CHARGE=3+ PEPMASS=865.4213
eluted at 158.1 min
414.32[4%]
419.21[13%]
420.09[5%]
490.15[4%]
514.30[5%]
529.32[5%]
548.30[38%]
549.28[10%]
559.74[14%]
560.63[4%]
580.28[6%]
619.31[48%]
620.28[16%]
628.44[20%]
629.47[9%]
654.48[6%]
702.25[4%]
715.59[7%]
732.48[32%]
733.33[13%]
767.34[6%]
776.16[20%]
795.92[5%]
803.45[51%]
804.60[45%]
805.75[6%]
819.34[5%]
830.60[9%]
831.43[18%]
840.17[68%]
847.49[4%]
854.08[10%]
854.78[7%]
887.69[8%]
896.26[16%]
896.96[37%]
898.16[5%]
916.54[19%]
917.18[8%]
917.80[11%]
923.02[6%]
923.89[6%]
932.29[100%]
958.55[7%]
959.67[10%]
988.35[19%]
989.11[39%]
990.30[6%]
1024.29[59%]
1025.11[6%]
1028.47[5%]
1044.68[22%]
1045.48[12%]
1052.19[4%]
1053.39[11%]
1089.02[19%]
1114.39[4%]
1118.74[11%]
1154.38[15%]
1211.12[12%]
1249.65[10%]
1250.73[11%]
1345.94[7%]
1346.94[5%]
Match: [+229.1629]-ALDVSDQC[+57.0215]MGDEGAIALAEMLR (confident, 99%)
PTMs: a TMT 6/10/11-plex tag on the N-terminus and carbamidomethylation on C8
Formula: C104[13C]4H181N28[15N]O38S3
Calculated monoisotopic mass: 2593.2389 Da
Matched intensity: 64%
Bond coverage: 15 of 21
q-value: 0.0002
Protein match: Leucine-rich repeat-containing protein 16 (PAPYR_6690, A0ABQ8UJY2)
Location: 563-584
Observed mass: 2593.242 Da
Order taken from the database: A1-L2, S5-D6, G10-E12, G13-A14, L21-R22
Peaks accounted for: b16^2 at 932.29; b14^2 at 840.17; b18^2 at 1024.29; y7 at 803.45; y5 at 619.31; y4 at 548.30; y6 at 732.48; y10 at 1044.68; b12^2 at 776.16; b4 at 628.44; y8 at 916.54; b17^2 at 988.35; y5+i at 620.28; b15^2 at 896.26; b20^2 at 1154.38; b8^2 at 559.74; y3 at 419.21; y6+i at 733.33; y4+i at 549.28; b9 at 1249.65; b6 at 830.60; b4+i at 629.47; b15-H2O^2 at 887.69; b7 at 958.55; b16-H2O^2 at 923.02; b3 at 529.32; y15^2 at 819.34; y3+i at 420.09; b2 at 414.32

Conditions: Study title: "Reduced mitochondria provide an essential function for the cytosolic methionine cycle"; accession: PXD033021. Biological source: Paratrimastix pyriformis. Sample details: material: cells; tmt channels: differential centrifugation subcellular fractions (LOPIT). Digestion enzyme: trypsin. Acquisition: CID on Orbitrap Fusion. Fragment tolerance: 0.5 m/z.